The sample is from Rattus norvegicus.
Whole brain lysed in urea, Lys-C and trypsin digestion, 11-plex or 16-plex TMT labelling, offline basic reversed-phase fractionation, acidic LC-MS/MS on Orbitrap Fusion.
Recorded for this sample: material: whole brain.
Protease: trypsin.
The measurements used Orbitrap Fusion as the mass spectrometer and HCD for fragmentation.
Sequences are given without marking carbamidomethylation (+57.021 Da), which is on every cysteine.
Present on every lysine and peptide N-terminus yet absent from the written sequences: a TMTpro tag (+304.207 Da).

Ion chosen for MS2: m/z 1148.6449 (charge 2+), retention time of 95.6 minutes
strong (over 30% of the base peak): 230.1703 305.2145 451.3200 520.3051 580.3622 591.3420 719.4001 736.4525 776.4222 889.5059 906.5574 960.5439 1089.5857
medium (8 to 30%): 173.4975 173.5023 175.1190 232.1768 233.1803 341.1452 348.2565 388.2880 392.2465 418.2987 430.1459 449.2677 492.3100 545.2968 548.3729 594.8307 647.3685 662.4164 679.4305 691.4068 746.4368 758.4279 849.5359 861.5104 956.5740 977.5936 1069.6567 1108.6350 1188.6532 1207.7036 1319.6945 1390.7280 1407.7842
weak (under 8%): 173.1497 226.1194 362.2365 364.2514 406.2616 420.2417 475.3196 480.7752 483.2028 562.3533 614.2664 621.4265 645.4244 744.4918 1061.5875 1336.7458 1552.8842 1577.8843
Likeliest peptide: SGAAQGLAEVMAGLGVEK
Chance of being right: 0.99
Elemental formula: C87[13C]14H172N22[15N]4O31S | Calculated mass: 2295.2754 Da | Precursor mass error: -0.1 ppm | Explained intensity: 70% | Cleavages seen: 17 of 17 | Precursor neutral mass: 2295.275 Da
Peak identities: intact tag = 305.21; a1 = 364.25; b1 = 392.25; b2 = 449.27; y1 = 451.32; a3 = 492.31; b3 = 520.31; y2-H2O = 562.35; y2 = 580.36; b4 = 591.34; y3 = 679.43; a5 = 691.41; b5 = 719.40; y4 = 736.45; b6 = 776.42; y5 = 849.54; a7 = 861.51; b7 = 889.51; y6 = 906.56; b8 = 960.54; y7 = 977.59; a9 = 1061.59; b9 = 1089.59; y8 = 1108.64; b10 = 1188.65; y9 = 1207.70; b11 = 1319.69; y10 = 1336.75; b12 = 1390.73; y11 = 1407.78; y13 = 1577.88